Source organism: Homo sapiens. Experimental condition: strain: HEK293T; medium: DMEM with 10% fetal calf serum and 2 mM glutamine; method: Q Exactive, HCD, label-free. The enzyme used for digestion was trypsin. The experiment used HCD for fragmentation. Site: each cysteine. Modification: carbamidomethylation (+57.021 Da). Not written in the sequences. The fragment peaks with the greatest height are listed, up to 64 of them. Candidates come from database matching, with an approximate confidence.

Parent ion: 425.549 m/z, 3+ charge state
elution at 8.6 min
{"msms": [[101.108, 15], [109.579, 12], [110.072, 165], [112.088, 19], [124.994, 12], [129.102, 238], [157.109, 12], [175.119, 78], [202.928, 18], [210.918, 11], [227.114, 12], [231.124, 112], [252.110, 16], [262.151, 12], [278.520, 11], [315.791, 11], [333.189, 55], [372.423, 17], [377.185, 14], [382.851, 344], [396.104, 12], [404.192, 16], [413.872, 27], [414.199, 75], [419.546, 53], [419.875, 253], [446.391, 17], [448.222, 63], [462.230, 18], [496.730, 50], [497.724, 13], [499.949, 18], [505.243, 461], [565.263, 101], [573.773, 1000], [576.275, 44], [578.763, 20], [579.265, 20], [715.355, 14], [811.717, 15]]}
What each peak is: 101.108 [a1]; 110.072 [immonium H]; 112.088 [immonium R-NH3]; 157.109 [y1-H2O]; 175.119 [y1]; 252.110 [internal HN]; 333.189 [y3]; 382.851 [y9+++]; 419.546 [p-H2O+++]; 419.875 [p-NH3+++]; 448.222 [y7++]; 462.230 [y4]; 496.730 [y8-NH3++]; 505.243 [y8++]; 565.263 [y9-NH3++]; 573.773 [y9++]; 576.275 [y5]
Proposed sequence: KHNYRNESAR (prob. 99%)
Mods: none
Molecular formula: C52H83N21O17
Matched intensity: 79%
From protein: U2 snRNP-associated SURP motif-containing protein (U2SURP, O15042)
Location: 52-61
Species: Homo sapiens
Residues the ladder does not order: Y4-R5, S8-A9